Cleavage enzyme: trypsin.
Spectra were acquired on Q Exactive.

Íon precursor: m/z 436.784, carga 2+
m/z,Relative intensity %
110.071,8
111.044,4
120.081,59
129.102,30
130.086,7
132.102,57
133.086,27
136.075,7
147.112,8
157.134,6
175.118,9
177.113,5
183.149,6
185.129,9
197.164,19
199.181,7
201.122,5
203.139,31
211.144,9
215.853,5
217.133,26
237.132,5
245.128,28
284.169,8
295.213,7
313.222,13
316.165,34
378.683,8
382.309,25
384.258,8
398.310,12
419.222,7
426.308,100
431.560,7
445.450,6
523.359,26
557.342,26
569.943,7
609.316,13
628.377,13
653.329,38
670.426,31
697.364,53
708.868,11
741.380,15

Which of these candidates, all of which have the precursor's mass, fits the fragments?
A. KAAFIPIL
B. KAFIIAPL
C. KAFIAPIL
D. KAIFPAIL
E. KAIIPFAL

Choice E (KAIIPFAL). Count the b and y ions that match: 2 for A, 1 for B, 2 for C, 4 for D and 6 for E.

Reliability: secure, 99%
Labelled peaks:
| m/z | ion |
|---|---|
| 120.081 | imm(F) |
| 132.102 | y(1) |
| 185.129 | y(2)-H2O |
| 203.139 | y(2) |
| 295.213 | b(3)-H2O |
| 313.222 | b(3) |
| 316.165 | int(PFA) |
| 398.310 | a(4) |
| 426.308 | b(4) |
| 523.359 | b(5) |
| 670.426 | b(6) |